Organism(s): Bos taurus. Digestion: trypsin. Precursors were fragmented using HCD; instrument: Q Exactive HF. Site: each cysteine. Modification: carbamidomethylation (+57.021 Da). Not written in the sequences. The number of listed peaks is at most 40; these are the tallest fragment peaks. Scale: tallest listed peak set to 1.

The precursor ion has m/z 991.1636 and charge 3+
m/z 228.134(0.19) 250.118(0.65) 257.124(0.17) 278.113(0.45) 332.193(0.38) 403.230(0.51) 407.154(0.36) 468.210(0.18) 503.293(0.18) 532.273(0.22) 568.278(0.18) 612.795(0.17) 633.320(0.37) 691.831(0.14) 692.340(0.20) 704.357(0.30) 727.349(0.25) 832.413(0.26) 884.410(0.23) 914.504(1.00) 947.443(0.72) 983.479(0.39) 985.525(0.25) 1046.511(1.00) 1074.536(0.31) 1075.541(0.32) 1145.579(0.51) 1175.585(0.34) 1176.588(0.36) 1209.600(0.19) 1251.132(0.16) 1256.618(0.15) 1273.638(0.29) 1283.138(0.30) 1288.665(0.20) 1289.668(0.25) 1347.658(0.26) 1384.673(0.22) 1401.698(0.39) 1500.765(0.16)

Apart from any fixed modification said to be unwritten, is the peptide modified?
No, nothing to report.

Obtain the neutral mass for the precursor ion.
By the relation M = (m/z − 1.00728) × 3, M is 2970.469 Da.

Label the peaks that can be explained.
332.193 = y3 +GQK, 403.230 = y4 +A, 532.273 = y5 +E, 633.320 = y6 +T, 704.357 = y7 +A, 832.413 = y8 +Q, 947.443 = y9 +D, 1046.511 = y10 +V, 1145.579 = y11 +V, 1273.638 = y12 +Q, 1401.698 = y13 +Q, 1500.765 = y14 +V, 228.134 = b2 +QV, 884.410 = b9, 983.479 = b10 +V, 1256.618 = y12-NH3, 1384.673 = y13-NH3, 692.340 = y13-H2O²⁺, 468.210 = b5-NH3, 257.124 = internal QQ

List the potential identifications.
QVEGAAQEAVTSAGTAVQQVVDQATEAGQK
Reliability: secure

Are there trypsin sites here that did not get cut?
Missed sites: 0.

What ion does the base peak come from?
It is y10 at m/z 1046.511: the last 10 residues (VDQATEAGQK), charge 1+.

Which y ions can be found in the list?
y3, y4, y5, y6, y7, y8, y9, y10, y11, y12, y13 and y14.

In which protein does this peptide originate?
Adiposis regulatory factor (ADIRF, A0ABI0NN42), residues 12 to 41.